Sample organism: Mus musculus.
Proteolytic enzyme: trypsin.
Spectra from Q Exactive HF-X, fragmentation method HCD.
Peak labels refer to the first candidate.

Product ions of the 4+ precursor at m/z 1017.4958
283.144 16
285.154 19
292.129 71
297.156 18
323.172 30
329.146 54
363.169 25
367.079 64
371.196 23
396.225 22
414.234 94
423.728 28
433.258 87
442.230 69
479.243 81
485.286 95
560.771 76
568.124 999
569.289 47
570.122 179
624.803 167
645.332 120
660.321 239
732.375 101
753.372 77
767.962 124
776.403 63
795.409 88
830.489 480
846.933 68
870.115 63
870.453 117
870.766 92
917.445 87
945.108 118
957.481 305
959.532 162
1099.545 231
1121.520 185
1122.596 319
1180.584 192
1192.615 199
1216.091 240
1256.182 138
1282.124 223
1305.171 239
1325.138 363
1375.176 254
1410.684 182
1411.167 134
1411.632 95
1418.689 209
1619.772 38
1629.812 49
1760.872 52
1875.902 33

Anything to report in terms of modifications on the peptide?
Nope.

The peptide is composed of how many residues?
35 residues long.

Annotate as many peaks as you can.
QY internal: 292.129
b(5)^2: 323.172
YQA internal: 363.169
b(3): 433.258
b(8)^2: 479.243
b(9)^2: 560.771
b(10)^2: 624.803
b(5): 645.332
b(11)^2: 660.321
b(6): 732.375
b(13)^2: 753.372
y(8): 830.489
b(8): 957.481
y(9): 959.532
y(10): 1122.596
y(20)^2: 1180.584
y(21)^2: 1216.091
y(23)^2: 1325.138
b(12): 1418.689
y(28)^2: 1619.772
y(14): 1629.812
y(15): 1760.872

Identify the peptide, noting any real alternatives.
LYRPDSPQYQAVSMAYGEHLMQEHLYEPAGLVFAR (confidence 0.99)

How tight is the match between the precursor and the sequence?
That is an error of +0.9 ppm, since the calculated m/z is 1017.4949.

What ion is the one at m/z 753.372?
The peak at m/z 753.372 belongs to b(13)^2, i.e. the first 13 residues (LYRPDSPQYQAVS), charge 2+.

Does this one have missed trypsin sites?
It has none.

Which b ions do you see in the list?
b3, b5, b6, b8, b9, b10, b11, b12 and b13.